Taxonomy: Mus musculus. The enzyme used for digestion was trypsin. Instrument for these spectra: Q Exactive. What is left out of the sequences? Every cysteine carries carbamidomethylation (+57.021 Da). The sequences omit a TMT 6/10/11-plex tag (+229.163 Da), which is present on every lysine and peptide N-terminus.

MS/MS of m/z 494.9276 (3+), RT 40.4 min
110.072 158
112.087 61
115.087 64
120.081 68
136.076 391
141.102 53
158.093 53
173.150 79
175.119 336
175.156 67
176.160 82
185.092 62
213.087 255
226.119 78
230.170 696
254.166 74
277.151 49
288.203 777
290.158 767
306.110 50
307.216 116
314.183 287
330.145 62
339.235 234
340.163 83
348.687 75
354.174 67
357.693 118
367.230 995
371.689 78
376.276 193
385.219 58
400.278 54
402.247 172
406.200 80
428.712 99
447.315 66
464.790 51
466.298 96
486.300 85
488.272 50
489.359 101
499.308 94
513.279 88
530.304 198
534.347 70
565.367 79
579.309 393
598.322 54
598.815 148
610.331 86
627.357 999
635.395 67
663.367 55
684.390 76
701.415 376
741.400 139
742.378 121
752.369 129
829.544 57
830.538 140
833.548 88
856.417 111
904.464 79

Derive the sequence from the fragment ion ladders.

Precursor m/z = 494.9276, charge = 3+, neutral mass = 1481.761 Da.

y series (read from the C-terminus; start 19.018, water plus a proton):
y1 175.119: +156.101 = R
y2 288.203: +113.084 = L/I
y3 402.247: +114.044 = N
y4 530.304: +128.057 = Q
y5 627.357: +97.053 = P
y6 741.400: +114.043 = N
y7 904.464: +163.064 = Y
Whole peptide (MH+) minus the last y ion: 578.30 = a gap that fits W + Y, after taking off the terminal +229.16 (order open)

b ladder, read from the N-terminal end, beginning with a proton (1.007):
b1 367.230: +366.223 = H with the terminal +229.16
b3 579.309: +212.079 = a gap that fits D + P (order open)
b4 742.378: +163.069 = Y
b5 856.417: +114.039 = N

These singly charged ions give only part of the sequence: H[gap 212.079]YNPQNLR. Any L could be I.

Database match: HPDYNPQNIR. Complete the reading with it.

212.079: PD, 212.080 by calculation
Whole peptide: calculated 1481.758 Da, measured 1481.761.

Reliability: 99%
Labelled peaks: {"imm H": 110.072, "imm R-17": 112.087, "imm Y": 136.076, "y1-17": 158.093, "y1": 175.119, "PD-28 internal": 185.092, "PD internal": 213.087, "PQ internal": 226.119, "whole tag": 230.170, "y2": 288.203, "b3^2": 290.158, "y5^2": 314.183, "a1": 339.235, "NPQ internal": 340.163, "b1": 367.230, "b4^2": 371.689, "y3-17": 385.219, "y3": 402.247, "b5^2": 428.712, "y4-17": 513.279, "y4": 530.304, "b3": 579.309, "y5-17": 610.331, "y5": 627.357, "y6": 741.400, "b4": 742.378, "b5": 856.417, "y7": 904.464}